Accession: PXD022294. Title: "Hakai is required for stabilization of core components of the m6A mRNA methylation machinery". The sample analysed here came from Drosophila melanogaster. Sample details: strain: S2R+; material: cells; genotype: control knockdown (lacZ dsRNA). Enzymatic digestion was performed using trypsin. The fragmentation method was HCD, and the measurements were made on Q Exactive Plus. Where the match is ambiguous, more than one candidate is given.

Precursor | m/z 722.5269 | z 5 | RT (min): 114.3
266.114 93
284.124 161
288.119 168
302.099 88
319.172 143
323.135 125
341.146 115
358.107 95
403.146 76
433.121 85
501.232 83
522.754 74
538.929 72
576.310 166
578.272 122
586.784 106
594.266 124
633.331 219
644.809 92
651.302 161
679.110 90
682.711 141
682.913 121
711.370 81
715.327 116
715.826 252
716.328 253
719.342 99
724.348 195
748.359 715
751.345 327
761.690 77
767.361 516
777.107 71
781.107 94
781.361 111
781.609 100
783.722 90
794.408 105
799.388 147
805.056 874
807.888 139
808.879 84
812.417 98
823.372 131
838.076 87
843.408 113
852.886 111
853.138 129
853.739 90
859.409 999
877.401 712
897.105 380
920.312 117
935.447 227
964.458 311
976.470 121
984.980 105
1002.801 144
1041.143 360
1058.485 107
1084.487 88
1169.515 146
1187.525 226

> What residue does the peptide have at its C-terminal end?
Arginine, i.e. R.

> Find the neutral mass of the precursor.
3607.598 Da; that is (m/z − 1.00728) times 5.

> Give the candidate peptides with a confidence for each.
EATGEDDSDLYLEEREAALAEEQSNKHQM[Oxidation]QR (confidence 99%)

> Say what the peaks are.
284.12 (b(3)-H2O), 288.12 (internal TGE), 302.10 (internal GED), 341.15 (b(4)-H2O), 403.15 (internal TGED), 433.12 (internal DDSD), 501.23 (y(12)(3+)), 522.75 (y(8)(2+)), 538.93 (y(13)(3+)), 578.27 (y(4)), 586.78 (y(9)(2+)), 651.30 (y(10)(2+)), 715.33 (y(5)), 715.83 (y(11)(2+)), 716.33 (y(11)(2+) 13C), 719.34 (y(12)-CH4SO(2+)), 724.35 (y(18)(3+)), 751.35 (y(12)(2+)), 767.36 (y(19)(3+)), 805.06 (y(20)(3+)), 807.89 (y(13)(2+)), 843.41 (y(14)(2+)), 859.41 (y(21)(3+)), 897.11 (y(22)(3+)), 920.31 (b(9)), 935.45 (y(23)(3+)), 964.46 (y(24)(3+)), 1002.80 (y(25)(3+)), 1041.14 (y(26)(3+))
Apparently also in the isolation window: EVGKDSLTC[Nethylmaleimide]EVENGGSLGSR (3+, m/z 721.34): 319.17 (y(3)), 576.31 (y(6)), 633.33 (y(7)), 1058.49 (b(9)), 1187.53 (b(10))